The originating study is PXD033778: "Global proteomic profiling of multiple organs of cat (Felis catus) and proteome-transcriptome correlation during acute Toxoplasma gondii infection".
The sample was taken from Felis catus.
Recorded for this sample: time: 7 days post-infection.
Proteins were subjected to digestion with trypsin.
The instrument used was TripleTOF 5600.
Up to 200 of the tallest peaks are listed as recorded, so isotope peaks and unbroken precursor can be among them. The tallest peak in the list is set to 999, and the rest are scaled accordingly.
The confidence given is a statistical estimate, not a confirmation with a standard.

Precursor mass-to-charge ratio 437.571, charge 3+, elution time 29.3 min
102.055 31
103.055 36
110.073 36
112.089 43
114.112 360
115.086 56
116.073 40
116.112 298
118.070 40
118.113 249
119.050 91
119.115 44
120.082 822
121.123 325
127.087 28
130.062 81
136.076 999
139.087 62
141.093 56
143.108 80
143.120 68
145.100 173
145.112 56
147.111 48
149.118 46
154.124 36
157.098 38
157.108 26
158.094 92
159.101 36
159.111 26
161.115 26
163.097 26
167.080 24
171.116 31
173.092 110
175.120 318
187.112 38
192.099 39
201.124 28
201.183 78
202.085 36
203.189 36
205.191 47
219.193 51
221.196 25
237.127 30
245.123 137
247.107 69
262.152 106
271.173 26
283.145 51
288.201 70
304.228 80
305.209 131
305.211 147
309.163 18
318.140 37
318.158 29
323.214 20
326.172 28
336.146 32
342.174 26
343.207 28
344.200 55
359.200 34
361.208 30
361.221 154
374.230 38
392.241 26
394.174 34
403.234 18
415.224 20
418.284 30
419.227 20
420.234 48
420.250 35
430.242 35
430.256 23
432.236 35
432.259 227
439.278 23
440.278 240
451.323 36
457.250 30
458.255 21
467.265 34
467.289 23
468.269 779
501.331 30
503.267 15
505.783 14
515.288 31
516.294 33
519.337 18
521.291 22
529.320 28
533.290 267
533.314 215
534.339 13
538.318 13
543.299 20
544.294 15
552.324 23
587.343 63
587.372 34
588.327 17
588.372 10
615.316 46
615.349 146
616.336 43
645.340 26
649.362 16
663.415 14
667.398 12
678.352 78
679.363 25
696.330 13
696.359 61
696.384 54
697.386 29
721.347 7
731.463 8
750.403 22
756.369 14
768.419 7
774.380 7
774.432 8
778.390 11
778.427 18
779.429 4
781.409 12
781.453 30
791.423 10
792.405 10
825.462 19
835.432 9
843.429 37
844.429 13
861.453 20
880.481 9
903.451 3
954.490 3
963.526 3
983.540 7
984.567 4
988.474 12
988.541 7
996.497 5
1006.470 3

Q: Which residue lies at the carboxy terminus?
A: That is arginine (R).

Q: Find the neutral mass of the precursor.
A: 1309.691 Da = 3 × (m/z − 1.00728).

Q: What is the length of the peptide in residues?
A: The peptide has 8 residues.

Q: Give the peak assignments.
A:
y1	175.120
y2	262.152
y3	361.221
y4	432.259
y5	533.314
y6	696.359
y7	843.429
b1	468.269
b2	615.349
b3	778.427
y1-H2O	157.108
y1-NH3	158.094
y2-NH3	245.123
y3-H2O	343.207
y3-NH3	344.200
y4-NH3	415.224
y5-H2O	515.288
y6-H2O	678.352
b4-H2O	861.453
a1	440.278
a2	587.343
a3	750.403
int(TA-CO)	145.100
int(TA)	173.092
imm Y	136.076
tag reporter	114.112
tag reporter	116.112
tag reporter	118.113
tag reporter	119.115
b3 13C	779.429
y7 13C	844.429

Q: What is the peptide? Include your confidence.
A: (+304.21)-YFYTAVSR
Conf.: 0.99

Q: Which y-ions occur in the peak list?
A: y1, y2, y3, y4, y5, y6 and y7.

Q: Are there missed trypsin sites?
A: It has none.

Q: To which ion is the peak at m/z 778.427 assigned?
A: The peak at m/z 778.427 is the ion b3, which here means the first 3 residues (YFY), charge 1+.